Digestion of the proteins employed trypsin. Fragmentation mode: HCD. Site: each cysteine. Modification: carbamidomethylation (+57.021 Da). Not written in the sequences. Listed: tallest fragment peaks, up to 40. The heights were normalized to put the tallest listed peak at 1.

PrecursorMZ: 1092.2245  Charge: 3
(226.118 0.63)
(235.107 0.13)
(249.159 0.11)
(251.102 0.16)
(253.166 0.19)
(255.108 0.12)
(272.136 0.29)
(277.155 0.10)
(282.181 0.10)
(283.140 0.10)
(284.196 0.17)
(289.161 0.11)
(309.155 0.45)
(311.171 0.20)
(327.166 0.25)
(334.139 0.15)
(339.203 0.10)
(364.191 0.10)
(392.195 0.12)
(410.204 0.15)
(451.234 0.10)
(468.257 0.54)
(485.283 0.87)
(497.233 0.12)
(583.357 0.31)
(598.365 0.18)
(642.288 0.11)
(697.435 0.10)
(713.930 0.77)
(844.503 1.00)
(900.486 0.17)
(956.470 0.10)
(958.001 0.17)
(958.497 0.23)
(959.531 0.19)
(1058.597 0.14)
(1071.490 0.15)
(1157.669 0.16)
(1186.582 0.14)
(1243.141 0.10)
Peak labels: {"y2 +NR": 289.161, "y4 +PV": 485.283, "y5 +I": 598.365, "y6 +V": 697.435, "y7 +F": 844.503, "y8 +D": 959.531, "y9 +V": 1058.597, "y10 +V": 1157.669, "y12++ +LR": 713.930, "y15++ +EED": 900.486, "y16++ +D": 958.001, "b3 +IPA": 282.181, "b4 +G": 339.203, "y2-NH3": 272.136, "y4-NH3": 468.257, "internal PAG": 226.118, "internal YL-CO": 249.159, "internal SY": 251.102, "internal YL": 277.155, "internal PVN": 311.171, "internal PAGT": 327.166, "y16++ isotope": 958.497}
Plausible peptides:
#1 IPAGTTSYLVNQDDEEDLRVVDFVIPVNR, probable
Molecular formula: C144H228N38O49
Calculated mass: 3273.6517 Da
Bond coverage: 13 of 28
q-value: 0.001
Precursor neutral mass: 3273.652 Da
Stretches of unproven order: I1-A3, T5-D13, E15-D17, L18-R19, P26-V27, N28-R29